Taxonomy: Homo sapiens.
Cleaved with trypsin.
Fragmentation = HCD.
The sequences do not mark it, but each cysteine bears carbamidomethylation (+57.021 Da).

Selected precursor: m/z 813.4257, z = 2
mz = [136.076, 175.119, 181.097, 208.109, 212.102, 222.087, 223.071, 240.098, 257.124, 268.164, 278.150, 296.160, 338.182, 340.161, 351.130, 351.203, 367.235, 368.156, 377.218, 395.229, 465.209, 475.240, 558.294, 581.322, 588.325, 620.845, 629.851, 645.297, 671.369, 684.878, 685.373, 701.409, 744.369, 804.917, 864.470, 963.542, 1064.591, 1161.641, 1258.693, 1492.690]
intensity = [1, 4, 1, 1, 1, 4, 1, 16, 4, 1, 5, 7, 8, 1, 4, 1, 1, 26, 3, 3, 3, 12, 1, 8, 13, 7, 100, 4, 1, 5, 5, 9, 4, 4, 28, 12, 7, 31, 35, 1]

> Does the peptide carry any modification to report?
Yes, it has cyclisation to pyroglutamate on the N-terminus.

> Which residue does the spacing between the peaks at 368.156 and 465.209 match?
The step is 97.053; proline (P) has residue mass 97.053 and matches it.

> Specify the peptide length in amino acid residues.
Residue count: 13.

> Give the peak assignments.
175.12 -> y1; 338.18 -> y2; 475.24 -> y3; 588.33 -> y4; 701.41 -> y5; 864.47 -> y6; 963.54 -> y7; 1064.59 -> y8; 1161.64 -> y9; 581.32 -> y9++; 1258.69 -> y10; 629.85 -> y10++; 240.10 -> b2; 368.16 -> b3; 465.21 -> b4; 620.85 -> y10-H2O++; 684.88 -> y11-H2O++; 685.37 -> y11-NH3++; 222.09 -> b2-H2O; 223.07 -> b2-NH3; 351.13 -> b3-NH3; 645.30 -> b6-H2O; 744.37 -> b7-H2O; 212.10 -> a2; 340.16 -> a3; 804.92 -> precursor-NH3++; 257.12 -> int QQ; 278.15 -> int PPT-H2O; 296.16 -> int PPT; 395.23 -> int PPTV; 558.29 -> int PPTVY; 136.08 -> imm. Y

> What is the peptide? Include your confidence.
[-17.0265]-QQQPPTVYLLHYR
Confidence in the match: almost certain, 99%